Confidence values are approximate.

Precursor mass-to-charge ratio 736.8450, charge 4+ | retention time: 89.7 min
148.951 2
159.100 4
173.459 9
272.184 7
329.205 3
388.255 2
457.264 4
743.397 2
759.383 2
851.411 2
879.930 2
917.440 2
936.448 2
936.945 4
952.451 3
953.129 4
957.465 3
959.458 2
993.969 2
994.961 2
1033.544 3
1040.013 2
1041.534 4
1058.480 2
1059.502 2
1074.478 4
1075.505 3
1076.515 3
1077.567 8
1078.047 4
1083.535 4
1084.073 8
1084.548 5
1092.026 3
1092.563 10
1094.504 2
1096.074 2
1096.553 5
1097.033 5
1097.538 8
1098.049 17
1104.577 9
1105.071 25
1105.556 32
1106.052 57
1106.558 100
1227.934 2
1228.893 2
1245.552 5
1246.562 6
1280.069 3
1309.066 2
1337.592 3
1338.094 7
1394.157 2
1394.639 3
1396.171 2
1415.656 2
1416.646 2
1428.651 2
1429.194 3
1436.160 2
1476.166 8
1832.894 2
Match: IIGSNPC[+57.0215]AEDNGGC[+57.0215]SHLC[+57.0215]LYRPQGLR
Estimated confidence: 90%
Mods: carbamidomethylation on C7, carbamidomethylation on C14 and carbamidomethylation on C18
Chemical formula: C121H194N40O40S3
Theoretical neutral mass: 2943.3538 Da
Precursor error: -1.0 ppm
Matched intensity: 13%
Bonds covered: 10 of 25
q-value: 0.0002
Taxon: Mus musculus
Order not fixed by the main ion series: I1-S4, N5-C7, N11-G12, G13-P22
Peak labels:
159.100,z1
272.184,z2
329.205,z3
388.255,c4
457.264,z4
759.383,c7
936.448,z16(2+)
936.945,z16(2+) iso1
959.458,c9
993.969,z17(2+)
1058.480,z18(2+)
1074.478,c10
1245.552,c12
1246.562,c12 iso1
1337.592,c24(2+)
1338.094,c24(2+) iso1

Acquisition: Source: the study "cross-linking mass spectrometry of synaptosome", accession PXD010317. Sampled organism(s): Mus musculus. Sample details: run type: fraction series; strain: C57BL/6; material: hippocampus; extract: synaptosome fraction; treatment: DSSO cross-linking; fraction: SCX fraction 18. The digest was prepared with trypsin. Tandem mass spectra were obtained on LTQ Orbitrap Elite by means of ETD fragmentation.